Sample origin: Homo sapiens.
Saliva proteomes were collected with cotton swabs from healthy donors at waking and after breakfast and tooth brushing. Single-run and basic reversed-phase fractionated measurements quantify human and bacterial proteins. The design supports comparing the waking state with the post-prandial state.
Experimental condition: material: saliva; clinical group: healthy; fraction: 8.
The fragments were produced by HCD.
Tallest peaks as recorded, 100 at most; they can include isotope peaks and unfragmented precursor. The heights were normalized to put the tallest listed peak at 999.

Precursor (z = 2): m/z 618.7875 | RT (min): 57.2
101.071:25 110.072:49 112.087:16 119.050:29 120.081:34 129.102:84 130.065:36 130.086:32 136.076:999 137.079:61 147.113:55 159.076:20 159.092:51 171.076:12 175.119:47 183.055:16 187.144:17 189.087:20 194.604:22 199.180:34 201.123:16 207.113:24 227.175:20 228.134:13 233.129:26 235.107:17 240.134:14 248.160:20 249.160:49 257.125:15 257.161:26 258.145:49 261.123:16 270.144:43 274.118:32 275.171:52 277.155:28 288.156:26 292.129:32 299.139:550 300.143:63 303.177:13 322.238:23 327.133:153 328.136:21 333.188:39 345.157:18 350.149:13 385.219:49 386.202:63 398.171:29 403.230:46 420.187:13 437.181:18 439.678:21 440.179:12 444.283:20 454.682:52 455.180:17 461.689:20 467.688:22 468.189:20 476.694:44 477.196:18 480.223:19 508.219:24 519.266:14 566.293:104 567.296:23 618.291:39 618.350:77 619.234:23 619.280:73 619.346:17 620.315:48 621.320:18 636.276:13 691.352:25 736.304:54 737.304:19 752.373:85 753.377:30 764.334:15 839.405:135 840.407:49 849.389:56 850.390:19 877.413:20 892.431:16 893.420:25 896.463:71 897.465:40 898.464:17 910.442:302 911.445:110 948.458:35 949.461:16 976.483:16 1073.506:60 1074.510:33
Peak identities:
mz,ion
147.113,y1 +K
275.171,y2 +Q
403.230,y3 +Q
566.293,y4 +Y
752.373,y5 +W
839.405,y6 +S
910.442,y7 +A
1073.506,y8 +Y
327.133,b2 +YY
398.171,b3 +A
129.102,y1-H2O
130.086,y1-NH3
257.161,y2-H2O
258.145,y2-NH3
385.219,y3-H2O
386.202,y3-NH3
892.431,y7-H2O
893.420,y7-NH3
299.139,a2
159.076,int AS
207.113,int YA-CO
235.107,int YA
257.125,int QQ
274.118,int SW
292.129,int YQ
345.157,int ASW
350.149,int WY
420.187,int YQQ
437.181,int SWY
508.219,int YASW
101.071,immonium Q
136.076,immonium Y
159.092,immonium W
137.079,immonium Y M+1
300.143,a2 M+1
328.136,b2 M+1
567.296,y4 M+1
753.377,y5 M+1
840.407,y6 M+1
911.445,y7 M+1
1074.510,y8 M+1
Peptide matches:
1. YYASWYQQK (very high, 99%)
Modified residues: none; Molecular formula: C60H77N13O16; Precursor mass error: -0.5 ppm; Share of listed intensity explained: 68%; Backbone bonds with an ion: 8 of 8; From protein: Immunoglobulin lambda variable 3-19 (IGLV3-19, P01714); Protein's organism: Homo sapiens; Precursor neutral mass: 1235.560 Da